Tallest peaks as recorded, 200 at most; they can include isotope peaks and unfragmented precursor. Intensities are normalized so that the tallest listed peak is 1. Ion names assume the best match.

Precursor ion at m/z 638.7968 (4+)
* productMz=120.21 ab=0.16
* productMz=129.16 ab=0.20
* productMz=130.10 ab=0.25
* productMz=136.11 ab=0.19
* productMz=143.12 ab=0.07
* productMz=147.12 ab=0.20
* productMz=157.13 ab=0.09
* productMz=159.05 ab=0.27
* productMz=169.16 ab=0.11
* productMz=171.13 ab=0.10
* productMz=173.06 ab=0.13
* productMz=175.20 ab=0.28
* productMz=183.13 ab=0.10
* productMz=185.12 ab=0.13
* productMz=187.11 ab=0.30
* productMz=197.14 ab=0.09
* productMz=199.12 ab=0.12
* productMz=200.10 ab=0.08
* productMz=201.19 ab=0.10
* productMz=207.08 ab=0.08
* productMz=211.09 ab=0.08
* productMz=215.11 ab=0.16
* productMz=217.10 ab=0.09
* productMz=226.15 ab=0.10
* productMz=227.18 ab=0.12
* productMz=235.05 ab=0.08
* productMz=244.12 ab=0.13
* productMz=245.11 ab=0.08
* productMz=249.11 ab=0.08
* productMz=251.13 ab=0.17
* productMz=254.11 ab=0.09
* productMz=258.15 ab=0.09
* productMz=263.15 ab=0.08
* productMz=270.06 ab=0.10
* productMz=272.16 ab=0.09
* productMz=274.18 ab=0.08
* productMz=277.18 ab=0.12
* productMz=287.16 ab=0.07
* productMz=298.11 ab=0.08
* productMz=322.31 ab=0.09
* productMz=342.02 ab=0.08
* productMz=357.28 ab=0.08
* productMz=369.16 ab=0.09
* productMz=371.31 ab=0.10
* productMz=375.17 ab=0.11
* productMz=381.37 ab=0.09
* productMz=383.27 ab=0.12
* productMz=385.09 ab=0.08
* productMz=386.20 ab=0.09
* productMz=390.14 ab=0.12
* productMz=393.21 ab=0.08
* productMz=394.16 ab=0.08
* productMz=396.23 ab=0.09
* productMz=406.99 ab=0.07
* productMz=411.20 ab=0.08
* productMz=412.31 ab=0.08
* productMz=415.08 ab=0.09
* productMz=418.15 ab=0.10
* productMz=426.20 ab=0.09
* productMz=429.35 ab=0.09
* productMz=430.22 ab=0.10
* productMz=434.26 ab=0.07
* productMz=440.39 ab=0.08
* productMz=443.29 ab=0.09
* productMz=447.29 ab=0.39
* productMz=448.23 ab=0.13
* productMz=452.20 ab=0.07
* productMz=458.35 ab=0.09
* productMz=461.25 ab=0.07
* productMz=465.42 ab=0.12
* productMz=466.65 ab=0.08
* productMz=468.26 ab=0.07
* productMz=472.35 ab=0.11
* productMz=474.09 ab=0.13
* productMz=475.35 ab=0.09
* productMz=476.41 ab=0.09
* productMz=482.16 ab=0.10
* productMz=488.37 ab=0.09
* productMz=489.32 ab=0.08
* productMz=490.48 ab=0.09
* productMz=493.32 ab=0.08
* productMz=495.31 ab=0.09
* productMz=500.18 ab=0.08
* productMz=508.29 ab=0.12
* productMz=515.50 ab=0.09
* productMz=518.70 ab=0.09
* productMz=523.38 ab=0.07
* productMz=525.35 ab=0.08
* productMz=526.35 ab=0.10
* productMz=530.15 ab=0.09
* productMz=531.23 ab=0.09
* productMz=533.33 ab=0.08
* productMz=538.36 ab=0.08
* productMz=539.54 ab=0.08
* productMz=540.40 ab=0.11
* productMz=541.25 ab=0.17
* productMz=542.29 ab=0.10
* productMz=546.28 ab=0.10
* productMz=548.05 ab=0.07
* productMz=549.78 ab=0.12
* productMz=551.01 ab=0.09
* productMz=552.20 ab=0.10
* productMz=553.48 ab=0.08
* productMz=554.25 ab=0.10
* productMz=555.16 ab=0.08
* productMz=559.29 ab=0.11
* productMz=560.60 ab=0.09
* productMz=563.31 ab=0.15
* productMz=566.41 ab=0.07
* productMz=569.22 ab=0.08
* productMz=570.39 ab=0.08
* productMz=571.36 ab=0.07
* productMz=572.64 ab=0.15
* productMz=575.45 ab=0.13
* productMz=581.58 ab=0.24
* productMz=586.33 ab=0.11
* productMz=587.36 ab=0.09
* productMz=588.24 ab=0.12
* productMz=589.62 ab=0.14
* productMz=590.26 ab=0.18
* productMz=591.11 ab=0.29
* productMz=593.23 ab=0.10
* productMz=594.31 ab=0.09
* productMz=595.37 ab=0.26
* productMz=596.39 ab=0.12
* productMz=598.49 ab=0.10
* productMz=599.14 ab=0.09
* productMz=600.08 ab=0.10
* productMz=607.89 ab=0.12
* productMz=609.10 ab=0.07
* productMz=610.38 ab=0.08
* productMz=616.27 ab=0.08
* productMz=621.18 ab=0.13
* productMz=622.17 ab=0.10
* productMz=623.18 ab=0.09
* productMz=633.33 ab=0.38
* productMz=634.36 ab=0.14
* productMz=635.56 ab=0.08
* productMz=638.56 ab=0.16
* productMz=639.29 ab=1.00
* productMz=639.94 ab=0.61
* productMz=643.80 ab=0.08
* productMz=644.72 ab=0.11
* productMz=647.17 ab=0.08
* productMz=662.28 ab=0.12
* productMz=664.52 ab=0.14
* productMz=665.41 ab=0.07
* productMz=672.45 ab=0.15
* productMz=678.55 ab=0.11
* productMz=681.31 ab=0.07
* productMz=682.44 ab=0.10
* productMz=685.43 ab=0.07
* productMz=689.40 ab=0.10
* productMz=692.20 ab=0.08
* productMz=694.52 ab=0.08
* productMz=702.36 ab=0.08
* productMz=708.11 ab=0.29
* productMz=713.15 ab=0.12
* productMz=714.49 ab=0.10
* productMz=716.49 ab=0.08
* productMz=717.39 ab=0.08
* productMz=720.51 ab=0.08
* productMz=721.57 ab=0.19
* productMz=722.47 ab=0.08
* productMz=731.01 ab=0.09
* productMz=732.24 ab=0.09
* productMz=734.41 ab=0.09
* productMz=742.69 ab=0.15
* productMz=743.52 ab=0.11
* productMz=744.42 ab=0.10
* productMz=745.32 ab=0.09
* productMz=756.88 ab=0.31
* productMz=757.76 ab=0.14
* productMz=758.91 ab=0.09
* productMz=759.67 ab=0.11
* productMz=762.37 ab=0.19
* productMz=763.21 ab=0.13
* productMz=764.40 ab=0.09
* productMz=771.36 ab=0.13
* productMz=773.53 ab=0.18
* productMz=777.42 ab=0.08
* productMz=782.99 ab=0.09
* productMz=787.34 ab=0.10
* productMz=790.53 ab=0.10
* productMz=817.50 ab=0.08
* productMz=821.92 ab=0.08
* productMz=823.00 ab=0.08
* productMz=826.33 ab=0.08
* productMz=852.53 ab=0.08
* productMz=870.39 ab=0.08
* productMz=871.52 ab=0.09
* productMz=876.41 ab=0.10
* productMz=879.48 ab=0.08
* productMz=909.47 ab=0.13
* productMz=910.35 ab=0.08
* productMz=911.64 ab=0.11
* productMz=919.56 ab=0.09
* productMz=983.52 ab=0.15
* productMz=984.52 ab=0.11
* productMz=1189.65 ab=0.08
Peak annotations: y1 +R 175.20, y3 +SQ 390.14, y4 +G 447.29, y5 +W 633.33, y6 +E 762.37, y7 +F 909.47, b3 +NFR 418.15, b5 +PA 586.33, b8 +GGA 771.36, b9 +V 870.39, b10 +L 983.52, b14^2 721.57, b15^2 +A 756.88, b12-H3PO4^2 595.37, b16-H3PO4^2 773.53, immonium F 120.21, immonium W 159.05, y4 13C 448.23, y5 13C 634.36, y7 13C 910.35, b10 13C 984.52
Matches:
#1 NFRPAGGAVLHS[Phospho]PGAMFEWGSQR (99%)
Modified residues: phosphorylation on S12 | Chemical formula: C110H163N34O33PS | Share of listed intensity explained: 16% | Species: Mus musculus | Observed mass: 2551.158 Da | Residues the ladder does not order: N1-R3, P4-A5, G6-A8, H11-G14, S21-Q22

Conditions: The biological source of the sample is Mus musculus. The instrument used was Orbitrap Fusion Lumos. Expect fragment mass errors of up to 0.5 m/z.